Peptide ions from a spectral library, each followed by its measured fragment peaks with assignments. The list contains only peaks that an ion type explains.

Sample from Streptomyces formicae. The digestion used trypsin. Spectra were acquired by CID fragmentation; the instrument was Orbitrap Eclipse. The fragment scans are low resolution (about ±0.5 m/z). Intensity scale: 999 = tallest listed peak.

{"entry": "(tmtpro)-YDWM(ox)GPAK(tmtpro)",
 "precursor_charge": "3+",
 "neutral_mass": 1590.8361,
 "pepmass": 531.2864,
 "peaks": [[974.39, 84, "b5 13C"], [973.41, 270, "b5"], [917.38, 165, "b4 13C"], [916.42, 599, "b4"], [770.38, 62, "b3 13C"], [769.40, 174, "b3"], [677.44, 110, "y4 13C"], [676.47, 470, "y4"], [620.44, 56, "y3 13C"], [619.46, 315, "y3"], [583.29, 66, "b2"], [571.22, 160, "b7^2"], [523.18, 37, "y2 13C"], [522.29, 289, "y2"], [505.35, 199, "y6^2 or y2-NH3"], [487.23, 557, "b5^2"], [458.68, 594, "b4^2"], [452.17, 88, "y1 13C"], [451.33, 471, "y1"], [412.22, 260, "y5^2"], [338.69, 999, "y4^2"], [310.22, 631, "y3^2"]]}
Assignment confidence: secure

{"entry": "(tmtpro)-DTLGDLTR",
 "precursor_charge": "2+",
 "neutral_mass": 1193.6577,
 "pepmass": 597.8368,
 "peaks": [[1021.52, 29, "b7 13C"], [1020.57, 120, "b7"], [1002.50, 28, "b7-H2O"], [919.47, 147, "b6"], [807.35, 60, "b5 13C"], [806.43, 999, "b5"], [776.34, 54, "y7 13C"], [775.47, 422, "y7"], [674.39, 44, "y6"], [663.43, 32, "a4"], [634.43, 49, "b3"], [588.84, 342, "parent-H2O^2"], [420.23, 334, "b1"], [389.22, 763, "y3"], [259.14, 34, "y2-NH3"], [175.04, 32, "y1"]]}
Assignment confidence: secure